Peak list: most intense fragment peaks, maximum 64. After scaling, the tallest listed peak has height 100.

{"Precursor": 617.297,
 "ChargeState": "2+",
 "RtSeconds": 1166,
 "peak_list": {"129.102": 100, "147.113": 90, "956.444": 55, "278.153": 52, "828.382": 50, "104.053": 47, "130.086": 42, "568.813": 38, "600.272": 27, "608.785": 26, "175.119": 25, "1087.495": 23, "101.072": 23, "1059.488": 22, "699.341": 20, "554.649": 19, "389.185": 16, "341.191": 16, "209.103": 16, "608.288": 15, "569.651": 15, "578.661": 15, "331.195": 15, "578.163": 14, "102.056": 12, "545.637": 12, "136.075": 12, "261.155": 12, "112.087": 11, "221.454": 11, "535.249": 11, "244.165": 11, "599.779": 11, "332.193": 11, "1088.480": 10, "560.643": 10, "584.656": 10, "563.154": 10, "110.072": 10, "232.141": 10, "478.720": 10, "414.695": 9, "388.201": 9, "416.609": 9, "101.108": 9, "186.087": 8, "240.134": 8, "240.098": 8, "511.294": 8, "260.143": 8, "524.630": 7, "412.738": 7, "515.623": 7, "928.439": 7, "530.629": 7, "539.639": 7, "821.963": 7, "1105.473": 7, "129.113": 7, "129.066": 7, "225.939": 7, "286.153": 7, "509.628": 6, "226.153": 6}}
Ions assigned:
101.072	immonium Q
101.108	immonium K
102.056	immonium E
104.053	immonium M
112.087	immonium R-NH3
129.102	y1-H2O
129.113	immonium R
130.086	y1-NH3
147.113	y1
186.087	b2
260.143	y2-H2O
278.153	y2
388.201	y3-H2O
389.185	y3-NH3
414.695	b7++
478.720	b8++
535.249	y4
600.272	b5
608.288	precursor-H2O++
608.785	precursor-NH3++
699.341	b6
828.382	b7
956.444	b8
Plausible peptides: {"GQREEVEQMK": 0.99}
Modified residues: none | Calculated monoisotopic mass: 1232.5819 Da | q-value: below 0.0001 | From protein: Hsp70-binding protein 1 (HSPBP1, Q9NZL4) | Protein positions: 85-94 | Protein's organism: Homo sapiens | Neutral mass: 1232.579 Da | Stretches of unproven order: G1-Q2, R3-E5

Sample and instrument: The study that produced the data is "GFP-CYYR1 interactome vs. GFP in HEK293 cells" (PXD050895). This one is from Homo sapiens. Sample details: strain: HEK293; material: cell lysate; extract: GFP-Trap affinity pull-down. Digestion of the proteins employed trypsin. The spectra come from Q Exactive HF-X, and fragmentation was by HCD.